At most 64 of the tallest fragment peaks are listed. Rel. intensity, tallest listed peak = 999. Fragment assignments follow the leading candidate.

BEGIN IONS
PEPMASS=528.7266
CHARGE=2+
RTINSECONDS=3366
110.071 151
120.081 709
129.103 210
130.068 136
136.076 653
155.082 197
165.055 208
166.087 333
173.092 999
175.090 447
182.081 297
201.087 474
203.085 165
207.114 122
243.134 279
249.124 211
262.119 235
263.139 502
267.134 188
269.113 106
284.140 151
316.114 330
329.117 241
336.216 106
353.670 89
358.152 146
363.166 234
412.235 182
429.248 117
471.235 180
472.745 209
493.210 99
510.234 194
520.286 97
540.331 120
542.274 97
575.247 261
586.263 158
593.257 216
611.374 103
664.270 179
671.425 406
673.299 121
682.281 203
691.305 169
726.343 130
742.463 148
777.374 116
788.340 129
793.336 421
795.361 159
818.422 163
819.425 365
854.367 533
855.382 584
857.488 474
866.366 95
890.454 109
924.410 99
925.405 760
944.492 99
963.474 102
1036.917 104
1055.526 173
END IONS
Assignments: 182.081 y1 +Y, 269.113 y2 +S, 691.305 y6, 854.367 y7 +Y, 925.405 y8 +A, 203.085 b2 +MA, 788.340 b7, 673.299 y6-H2O, 175.090 a2, 358.152 int YGH, 471.235 int YGHI, 110.071 imm H, 136.076 imm Y
Call: MAYGHIDSY
Estimated probability: 0.99
Modifications: none | Monoisotopic mass: 1055.4382 Da | Error: +0.4 ppm | Explained intensity: 24% | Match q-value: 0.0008 | Neutral mass: 1055.439 Da
Probable second peptide in the scan: AEDAPWKKI/2 at m/z 529.29, with 201.087 b2, 316.114 b3, 671.425 y5, 742.463 y6, 857.488 y7

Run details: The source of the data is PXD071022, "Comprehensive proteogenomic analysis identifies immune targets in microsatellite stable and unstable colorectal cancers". The biological source of the sample is Homo sapiens. Sample details: material: primary tumor tissue (sigmoid colon); clinical group: colon adenocarcinoma; extract: HLA class I peptides (W6/32 immunoprecipitation). Digestion: none; peptides measured without protease treatment. Mass spectrometer: Orbitrap Ascend.